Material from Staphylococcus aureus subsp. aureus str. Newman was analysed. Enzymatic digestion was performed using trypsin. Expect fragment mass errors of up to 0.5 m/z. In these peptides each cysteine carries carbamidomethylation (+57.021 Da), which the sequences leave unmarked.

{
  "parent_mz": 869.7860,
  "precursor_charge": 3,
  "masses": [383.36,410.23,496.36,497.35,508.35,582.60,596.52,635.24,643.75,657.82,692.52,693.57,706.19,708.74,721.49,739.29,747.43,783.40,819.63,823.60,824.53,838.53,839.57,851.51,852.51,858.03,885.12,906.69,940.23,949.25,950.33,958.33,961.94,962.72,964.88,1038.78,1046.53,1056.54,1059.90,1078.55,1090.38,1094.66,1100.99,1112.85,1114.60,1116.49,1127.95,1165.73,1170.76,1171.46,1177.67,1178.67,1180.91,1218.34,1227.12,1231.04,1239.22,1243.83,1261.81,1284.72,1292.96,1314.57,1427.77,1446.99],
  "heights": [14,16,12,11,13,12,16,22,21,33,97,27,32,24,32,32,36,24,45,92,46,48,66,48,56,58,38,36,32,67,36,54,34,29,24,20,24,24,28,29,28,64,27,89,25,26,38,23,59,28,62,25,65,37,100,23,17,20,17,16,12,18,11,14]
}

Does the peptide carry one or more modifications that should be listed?
Yes; a heavy SILAC label on R3, oxidation on M17 and a heavy SILAC label on K23.

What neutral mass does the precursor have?
2606.336 Da = 3 × (m/z − 1.00728).

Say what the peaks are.
ion	m/z
y3 +EVK(+8.01)	383.36
y4 +L	496.36
y6 +PV	692.52
y7 +M(+15.99)	839.57
y10 +NNI	1180.91
y13^2 +EAI	747.43
b7	739.29
b8 +V	838.53
b10 +FE	1114.60
b11 +E	1243.83
b12 +A	1314.57
b12^2	657.82
b13 +I	1427.77
b16^2 +NNI	885.12
b17^2 +M(+15.99)	958.33
b21^2	1177.67
b22^2 +V	1227.12
b19^2 or y18^2	1056.54
y6 M+1	693.57

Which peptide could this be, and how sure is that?
SGR(+10.01)DALEVFEEAINNIM(+15.99)PVLEVK(+8.01) 99%

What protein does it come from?
Small ribosomal subunit protein uS7 (rpsG, A6QEJ8), residues 54 to 76.

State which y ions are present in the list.
y3, y4, y6, y7, y10 and y13.

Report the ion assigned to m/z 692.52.
The ion y6 gives the peak at m/z 692.52; it corresponds to the last 6 residues (PVLEVK), charge 1+.